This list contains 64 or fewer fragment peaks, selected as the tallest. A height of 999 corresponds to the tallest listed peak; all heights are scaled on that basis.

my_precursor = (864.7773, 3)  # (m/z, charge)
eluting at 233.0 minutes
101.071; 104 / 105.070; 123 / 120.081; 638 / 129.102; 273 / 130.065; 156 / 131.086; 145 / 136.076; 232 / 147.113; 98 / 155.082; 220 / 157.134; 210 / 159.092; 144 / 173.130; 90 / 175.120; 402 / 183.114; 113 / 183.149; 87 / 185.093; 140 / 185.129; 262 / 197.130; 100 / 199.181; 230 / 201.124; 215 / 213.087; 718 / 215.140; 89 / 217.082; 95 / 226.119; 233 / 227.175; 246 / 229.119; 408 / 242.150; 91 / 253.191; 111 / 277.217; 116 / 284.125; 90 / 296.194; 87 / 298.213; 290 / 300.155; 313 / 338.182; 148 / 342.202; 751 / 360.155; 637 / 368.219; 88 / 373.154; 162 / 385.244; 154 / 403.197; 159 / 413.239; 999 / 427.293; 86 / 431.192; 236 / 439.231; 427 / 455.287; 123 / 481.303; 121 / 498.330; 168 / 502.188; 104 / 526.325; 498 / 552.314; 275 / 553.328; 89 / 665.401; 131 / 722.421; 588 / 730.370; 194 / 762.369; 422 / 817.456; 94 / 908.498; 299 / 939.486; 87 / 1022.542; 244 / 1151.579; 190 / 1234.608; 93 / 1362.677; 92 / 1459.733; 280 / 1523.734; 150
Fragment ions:
413.239 int DLIA
342.202 b3
213.087 int PD
120.081 F immonium
360.155 int PDF
722.421 y6
526.325 b5
439.231 y3
762.369 y13²⁺
229.119 b2
175.120 y1
908.498 y7
298.213 int LIA
1459.733 y13-CH4SO
552.314 y4
185.129 int IA
227.175 int LI
1022.542 y8
431.192 int PDFA
226.119 int APG
136.076 Y immonium
199.181 int LI-CO
155.082 int PG
201.124 a2
157.134 int IA-CO
730.370 y13-CH4SO²⁺
1151.579 y9
498.330 a5
373.154 int PGAM(ox)
385.244 int GLIT
1523.734 y13
338.182 y2
159.092 W immonium
185.093 int PD-CO
665.401 y5
455.287 b4
197.130 int IT-H2O
1362.677 y12-CH4SO
215.140 int IT
427.293 a4
Best candidate: LDLIAIPDFAPGAM(ox)ENWGLITYR (almost certain)
PTMs: oxidation on M14
Precursor error: +0.3 ppm
Matched intensity: 80%
From protein: Endoplasmic reticulum aminopeptidase 2 (ERAP2, Q6P179)
Protein's organism: Homo sapiens
Observed mass: 2591.310 Da
Order taken from the database: L1-D2, I6-A10, P11-M14

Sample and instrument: Species sampled: Homo sapiens. Experimental condition: material: peripheral blood mononuclear cells; treatment: inflammatory stimulation plus dexamethasone; extract: cytoplasmic proteins. Protease: trypsin. Fragmentation was carried out by HCD.